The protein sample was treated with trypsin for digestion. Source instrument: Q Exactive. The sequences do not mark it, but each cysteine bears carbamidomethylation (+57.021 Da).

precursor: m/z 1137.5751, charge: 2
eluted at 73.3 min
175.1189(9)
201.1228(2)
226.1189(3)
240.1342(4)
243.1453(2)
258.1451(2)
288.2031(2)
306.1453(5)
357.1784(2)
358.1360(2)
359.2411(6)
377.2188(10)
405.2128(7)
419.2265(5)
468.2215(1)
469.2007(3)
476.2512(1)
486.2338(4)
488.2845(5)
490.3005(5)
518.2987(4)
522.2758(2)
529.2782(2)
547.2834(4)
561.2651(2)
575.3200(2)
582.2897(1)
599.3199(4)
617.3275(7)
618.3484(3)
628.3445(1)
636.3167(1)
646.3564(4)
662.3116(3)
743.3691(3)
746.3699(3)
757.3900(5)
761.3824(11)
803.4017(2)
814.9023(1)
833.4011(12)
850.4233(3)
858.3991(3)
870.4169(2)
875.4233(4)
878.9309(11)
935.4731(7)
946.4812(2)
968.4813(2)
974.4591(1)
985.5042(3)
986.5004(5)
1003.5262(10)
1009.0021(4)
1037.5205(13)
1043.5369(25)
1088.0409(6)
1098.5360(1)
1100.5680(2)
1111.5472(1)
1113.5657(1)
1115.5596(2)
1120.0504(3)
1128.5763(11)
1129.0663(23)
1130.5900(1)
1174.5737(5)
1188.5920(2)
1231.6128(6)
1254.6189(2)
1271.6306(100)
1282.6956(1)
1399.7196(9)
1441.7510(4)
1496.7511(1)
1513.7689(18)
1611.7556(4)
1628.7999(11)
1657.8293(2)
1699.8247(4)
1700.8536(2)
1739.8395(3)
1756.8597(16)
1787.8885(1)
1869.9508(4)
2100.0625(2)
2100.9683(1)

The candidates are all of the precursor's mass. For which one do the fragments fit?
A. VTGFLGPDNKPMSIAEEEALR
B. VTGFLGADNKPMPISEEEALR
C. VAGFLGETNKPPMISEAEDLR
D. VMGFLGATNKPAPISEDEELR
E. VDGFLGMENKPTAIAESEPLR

B
The matched b and y ions number 22 for A, 39 for B, 5 for C, 4 for D and 5 for E.

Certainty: 0.99
Peak labels: y1 175.1189 | y2 288.2031 | y3 359.2411 | y4 488.2845 | y5 617.3275 | y6 746.3699 | y7 833.4011 | y8 946.4812 | y9 1043.5369 | y10 1174.5737 | y11 1271.6306 | y11²⁺ 636.3167 | y12 1399.7196 | y13 1513.7689 | y13²⁺ 757.3900 | y14 1628.7999 | y14²⁺ 814.9023 | y15 1699.8247 | y15²⁺ 850.4233 | y16 1756.8597 | y16²⁺ 878.9309 | y17 1869.9508 | y17²⁺ 935.4731 | y18²⁺ 1009.0021 | y19²⁺ 1037.5205 | y20²⁺ 1088.0409 | b2 201.1228 | b3 258.1451 | b4 405.2128 | b5 518.2987 | b6 575.3200 | b7 646.3564 | b8 761.3824 | b9 875.4233 | b10 1003.5262 | b11 1100.5680 | b12 1231.6128 | b14 1441.7510 | b16 1657.8293 | y5-H2O 599.3199 | y11-NH3 1254.6189 | y13-NH3 1496.7511 | y14-NH3 1611.7556 | y16-NH3 1739.8395 | y16-NH3²⁺ 870.4169 | b3-H2O 240.1342 | b7-H2O 628.3445 | b8-H2O 743.3691 | b9-NH3 858.3991 | b10-H2O 985.5042 | b10-NH3 986.5004 | a4 377.2188 | a5 490.3005 | prec-H2O²⁺ 1128.5763 | prec-NH3²⁺ 1129.0663 | int NK 243.1453 | int TGF 306.1453 | int LGAD 357.1784 | int GADN 358.1360 | int TGFL 419.2265